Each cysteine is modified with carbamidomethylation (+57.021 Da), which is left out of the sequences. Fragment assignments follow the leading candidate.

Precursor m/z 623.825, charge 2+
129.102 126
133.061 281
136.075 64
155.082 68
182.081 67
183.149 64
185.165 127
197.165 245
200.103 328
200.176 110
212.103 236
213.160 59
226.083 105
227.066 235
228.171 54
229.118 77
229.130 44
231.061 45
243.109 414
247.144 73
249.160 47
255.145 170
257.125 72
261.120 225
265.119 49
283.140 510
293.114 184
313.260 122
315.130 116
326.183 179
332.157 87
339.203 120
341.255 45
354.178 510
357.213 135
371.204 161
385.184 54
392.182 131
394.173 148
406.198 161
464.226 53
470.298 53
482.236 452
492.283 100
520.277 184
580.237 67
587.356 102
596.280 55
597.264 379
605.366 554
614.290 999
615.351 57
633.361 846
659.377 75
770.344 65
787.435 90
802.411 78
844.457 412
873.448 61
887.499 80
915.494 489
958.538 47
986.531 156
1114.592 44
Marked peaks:
y1: 133.061
y2: 261.120
y3: 332.157
y7: 614.290
b2: 228.171
b3: 357.213
b4: 520.277
b5: 633.361
b7: 787.435
b8: 844.457
b9: 915.494
b10: 986.531
b11: 1114.592
y2-H2O: 243.109
y3-NH3: 315.130
y4-H2O: 385.184
y7-NH3: 597.264
b3-H2O: 339.203
b5-H2O: 615.351
a2: 200.176
a4: 492.283
a5: 605.366
a9: 887.499
a10: 958.538
int(PG): 155.082
int(AQ): 200.103
int(PGG): 212.103
int(VE): 229.118
int(GGAA): 257.125
int(EY-CO): 265.119
int(PGGA): 283.140
int(EY): 293.114
int(PGGAA): 354.178
int(VEY): 392.182
int(EYI): 406.198
int(PGGAAQ): 482.236
imm. Y: 136.075
Suggested sequence: KVEYIPGGAAQN
Confidence: almost certain, 99%
Molecular formula: C55H87N15O18
Matched intensity: 77%
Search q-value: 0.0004
From protein: Adenosine kinase (adk-1, Q93934)
Species: Caenorhabditis elegans
Neutral mass: 1245.635 Da
Order not shown by the fragments: K1-V2, P6-G7

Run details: The sample was sourced from Caenorhabditis elegans. Conditions of this sample: strain: syp-4::ha(ie29); gfp::cosa-1(meIs8); genotype: HA-tagged SYP-4, GFP-tagged COSA-1; material: meiotic nuclei from germline; time: young adult (48 hours after L1); medium: peptone-enriched nematode growth medium with E. coli OP50; treatment: bait: anti-HA antibody (SYP-4::HA); extract: anti-HA immunoprecipitation, in-gel digestion. Digestion of the proteins employed chymotrypsin.